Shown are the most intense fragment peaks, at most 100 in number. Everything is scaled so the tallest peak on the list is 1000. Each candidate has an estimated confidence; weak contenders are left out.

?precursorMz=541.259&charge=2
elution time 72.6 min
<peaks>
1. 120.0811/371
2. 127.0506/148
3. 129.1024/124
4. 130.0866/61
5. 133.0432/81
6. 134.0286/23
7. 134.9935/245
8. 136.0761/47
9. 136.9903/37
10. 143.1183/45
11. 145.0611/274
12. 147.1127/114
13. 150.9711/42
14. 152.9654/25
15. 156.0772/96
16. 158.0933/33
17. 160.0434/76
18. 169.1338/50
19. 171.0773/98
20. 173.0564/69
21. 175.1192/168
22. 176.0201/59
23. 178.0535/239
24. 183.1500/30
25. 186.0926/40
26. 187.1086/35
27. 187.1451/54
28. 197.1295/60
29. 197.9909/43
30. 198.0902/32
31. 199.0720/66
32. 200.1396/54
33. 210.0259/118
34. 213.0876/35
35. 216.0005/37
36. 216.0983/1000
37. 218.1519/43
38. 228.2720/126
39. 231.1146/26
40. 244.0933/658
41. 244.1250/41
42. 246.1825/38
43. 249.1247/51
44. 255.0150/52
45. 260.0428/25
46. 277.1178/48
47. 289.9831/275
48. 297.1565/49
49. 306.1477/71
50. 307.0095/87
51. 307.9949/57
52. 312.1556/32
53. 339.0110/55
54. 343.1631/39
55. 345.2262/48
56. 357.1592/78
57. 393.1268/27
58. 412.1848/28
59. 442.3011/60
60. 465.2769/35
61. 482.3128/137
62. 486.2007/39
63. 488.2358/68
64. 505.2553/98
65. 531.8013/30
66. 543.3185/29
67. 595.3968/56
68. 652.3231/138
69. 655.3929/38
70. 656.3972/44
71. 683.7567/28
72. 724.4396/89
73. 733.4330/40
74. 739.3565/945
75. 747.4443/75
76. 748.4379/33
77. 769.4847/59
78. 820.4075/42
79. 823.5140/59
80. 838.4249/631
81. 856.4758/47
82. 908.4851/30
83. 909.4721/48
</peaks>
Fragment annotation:
y1 175.1192
y3 345.2262
y4 505.2553
y5 652.3231
y6 739.3565
y7 838.4249
y8 909.4721
b1 173.0564
b2 244.0933
b3 343.1631
y1-NH3 158.0933
y4-NH3 488.2358
y7-H2O 820.4075
b4-H2O 412.1848
a1 145.0611
a2 216.0983
internal-VS 187.1086
immonium F 120.0811
immonium C(cam) 133.0432
Rank 1: [+57.0215]-DAVSFC[+57.0215]GLR (prob. 65%); D[+57.0215]AVSFC[+57.0215]GLR (prob. 25%)
Measured neutral mass: 1080.503 Da

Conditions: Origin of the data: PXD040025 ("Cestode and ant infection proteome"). The sample was obtained from Temnothorax nylanderi. Peptides were produced with trypsin as the protease. Instrument and fragmentation method: Q Exactive HF, HCD.